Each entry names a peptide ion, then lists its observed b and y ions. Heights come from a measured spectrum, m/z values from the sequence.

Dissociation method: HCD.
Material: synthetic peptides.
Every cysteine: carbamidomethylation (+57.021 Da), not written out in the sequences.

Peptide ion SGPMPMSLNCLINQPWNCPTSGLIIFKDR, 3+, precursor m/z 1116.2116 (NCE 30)
242.114, 100 <b3>
1246.715, 58 <y11>
175.119, 29 <y1>
1487.740, 27 <y25(2+)>
1803.921, 24 <y15>
902.464, 22 <y15(2+)>
565.309, 21 <y4>
678.393, 18 <y5>
1406.746, 17 <y12>
290.146, 17 <y2>
1273.636, 13 <y21(2+)>
791.477, 12 <y6>
1520.789, 11 <y13>
703.877, 11 <y12(2+)>
373.154, 8 <b4>
1023.515, 7 <y17(2+)>
623.861, 7 <y11(2+)>
1373.694, 7 <y23(2+)>
961.583, 6 <y8>
1439.214, 6 <y24(2+)>

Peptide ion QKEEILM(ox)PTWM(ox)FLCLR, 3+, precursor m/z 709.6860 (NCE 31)
708.386, 100 <y5>
855.422, 57 <y6>
1041.501, 51 <y7>
620.304, 49 <y9(2+)>
1239.601, 49 <y9>
448.234, 47 <y3>
175.119, 45 <y1>
561.318, 42 <y4>
871.427, 25 <y13(2+)>
741.414, 18 <b6>
888.450, 18 <b7>
288.203, 16 <y2>
628.330, 15 <b5>
1142.549, 11 <y8>
515.246, 8 <b4>
521.254, 7 <y7(2+)>
693.822, 6 <y10(2+)>
840.412, 6 <b13(2+)>
1086.550, 5 <b9>
386.203, 5 <b3>
444.728, 5 <b7(2+)>

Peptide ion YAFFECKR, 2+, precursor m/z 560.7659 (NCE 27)
443.716, 100 <y6(2+)>
886.424, 61 <y6>
739.356, 56 <y5>
235.108, 45 <b2>
479.234, 44 <y7(2+)>
592.287, 31 <y4>
382.176, 14 <b3>
957.461, 12 <y7>
463.245, 12 <y3>
370.181, 10 <y5(2+)>
175.119, 8 <y1>
303.214, 2 <y2>
529.245, 1 <b4>
658.287, 1 <b5>
296.647, 1 <y4(2+)>
818.318, 1 <b6>

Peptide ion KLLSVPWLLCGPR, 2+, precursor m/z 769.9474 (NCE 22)
998.524, 100 <y8>
541.371, 60 <b5>
1184.625, 10 <y10>
1297.708, 10 <y11>
355.270, 7 <b3>
242.186, 4 <b2>
1410.793, 4 <y12>
1097.592, 3 <y9>
705.900, 2 <y12(2+)>
442.302, 2 <b4>
489.224, 2 <y4>

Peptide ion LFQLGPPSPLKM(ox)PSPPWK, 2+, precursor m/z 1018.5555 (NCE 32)
527.298, 100 <y4>
389.218, 55 <b3>
739.397, 50 <y13(2+)>
767.908, 22 <y14(2+)>
711.382, 22 <y6>
261.160, 21 <b2>
430.245, 17 <y3>
1477.787, 14 <y13>
1534.809, 12 <y14>
824.450, 11 <y15(2+)>
1196.650, 11 <y10>
1380.734, 10 <y12>
858.418, 9 <y7>
1509.813, 7 <b14>
559.324, 6 <b5>
502.302, 6 <b4>
690.871, 6 <y12(2+)>
333.192, 6 <y2>
888.479, 5 <y16(2+)>
614.330, 5 <y5>
147.113, 5 <y1>
945.503, 4 <b17(2+)>
1325.729, 4 <b12>
962.013, 4 <y17(2+)>
1283.682, 3 <y11>
663.368, 3 <b12(2+)>
1178.693, 3 <b11>
840.461, 3 <b8>
1647.893, 3 <y15>
1050.598, 3 <b10>
656.377, 2 <b6>
755.410, 1 <b14(2+)>

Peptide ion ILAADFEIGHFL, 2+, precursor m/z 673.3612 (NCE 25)
1119.547, 100 <y10>
227.175, 55 <b2>
1048.510, 37 <y9>
977.473, 28 <y8>
298.213, 21 <b3>
862.446, 19 <y7>
473.251, 15 <y4>
1232.631, 12 <y11>
586.335, 10 <y5>
715.377, 8 <y6>
560.277, 7 <y10(2+)>
616.819, 6 <y11(2+)>
416.229, 6 <y3>
484.277, 6 <b5>
607.814, 5 <b11(2+)>
760.388, 4 <b7>
369.250, 4 <b4>
279.170, 4 <y2>
534.280, 2 <b10(2+)>
1067.552, 2 <b10>
631.345, 2 <b6>
132.102, 1 <y1>

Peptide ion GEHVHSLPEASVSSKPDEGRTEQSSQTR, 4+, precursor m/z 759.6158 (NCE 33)
759.363, 100 <y21(3+)>
760.374, 86 <b7>
745.845, 78 <y13(2+)>
896.925, 40 <y16(2+)>
324.130, 27 <b3>
639.805, 20 <y11(2+)>
853.409, 17 <y15(2+)>
423.199, 15 <b4>
1138.541, 14 <y21(2+)>
989.975, 12 <y18(2+)>
871.755, 11 <y24(3+)>
946.459, 10 <y17(2+)>
809.893, 10 <y14(2+)>
575.284, 10 <y10(2+)>
529.257, 9 <b10(2+)>
572.773, 8 <b11(2+)>
560.258, 8 <b5>
1025.493, 7 <y19(2+)>
493.738, 7 <b9(2+)>
598.286, 7 <y16(3+)>
647.290, 6 <b6>
175.119, 5 <y1>
631.308, 4 <y17(3+)>
429.217, 4 <b8(2+)>
1090.015, 4 <y20(2+)>
683.998, 4 <y19(3+)>
380.690, 4 <b7(2+)>
660.319, 4 <y18(3+)>
1144.538, 3 <b11>
697.319, 3 <y12(2+)>
1238.599, 3 <y23(2+)>
706.348, 3 <y6>
826.069, 3 <y23(3+)>
1057.506, 3 <b10>
540.264, 2 <y14(3+)>
665.823, 2 <b13(2+)>
936.438, 2 <y8>
212.103, 2 <b4(2+)>
986.469, 2 <b9>
1243.607, 2 <b12>
497.566, 2 <y13(3+)>
797.058, 2 <y22(3+)>
879.426, 2 <b17(2+)>
904.778, 2 <y25(3+)>
709.339, 2 <b14(2+)>
1195.083, 2 <y22(2+)>
777.372, 1 <b22(3+)>
187.071, 1 <b2>

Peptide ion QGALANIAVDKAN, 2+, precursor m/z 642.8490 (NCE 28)
617.325, 100 <y6>
257.124, 53 <b3>
844.452, 51 <y8>
447.220, 49 <y4>
915.489, 45 <y9>
546.288, 38 <y5>
730.409, 27 <y7>
186.087, 22 <b2>
370.208, 22 <b4>
1028.573, 20 <y10>
332.193, 20 <y3>
133.061, 14 <y1>
576.822, 13 <b12(2+)>
441.246, 12 <b5>
204.098, 11 <y2>
668.373, 8 <b7>
1099.611, 7 <y11>
555.289, 7 <b6>
739.410, 6 <b8>
838.478, 6 <b9>
1156.632, 5 <y12>
953.505, 4 <b10>
550.309, 2 <y11(2+)>
514.790, 2 <y10(2+)>
1081.600, 2 <b11>
1152.637, 2 <b12>
458.248, 1 <y9(2+)>
422.730, 1 <y8(2+)>
541.304, 1 <b11(2+)>
578.820, 1 <y12(2+)>
365.708, 1 <y7(2+)>

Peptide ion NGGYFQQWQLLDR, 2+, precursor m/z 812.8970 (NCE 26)
1233.637, 100 <y9>
830.452, 98 <y6>
958.510, 87 <y7>
1086.569, 84 <y8>
229.093, 74 <b3>
644.373, 60 <y5>
290.146, 48 <y2>
403.230, 46 <y3>
516.314, 43 <y4>
392.156, 43 <b4>
172.072, 41 <b2>
175.119, 27 <y1>

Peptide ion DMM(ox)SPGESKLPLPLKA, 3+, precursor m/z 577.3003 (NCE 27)
625.379, 100 <y12(2+)>
668.895, 88 <y13(2+)>
742.413, 55 <y14(2+)>
638.424, 50 <y6>
428.287, 27 <y4>
394.110, 24 <b3>
218.150, 19 <y2>
481.142, 16 <b4>
247.075, 13 <b2>
319.715, 12 <y6(2+)>
483.821, 8 <y9(2+)>
546.739, 7 <b10(2+)>
651.807, 4 <b12(2+)>
756.875, 4 <b14(2+)>
490.197, 4 <b9(2+)>
700.333, 4 <b13(2+)>
979.386, 4 <b9>
966.635, 3 <y9>
851.291, 3 <b8>
331.234, 2 <y3>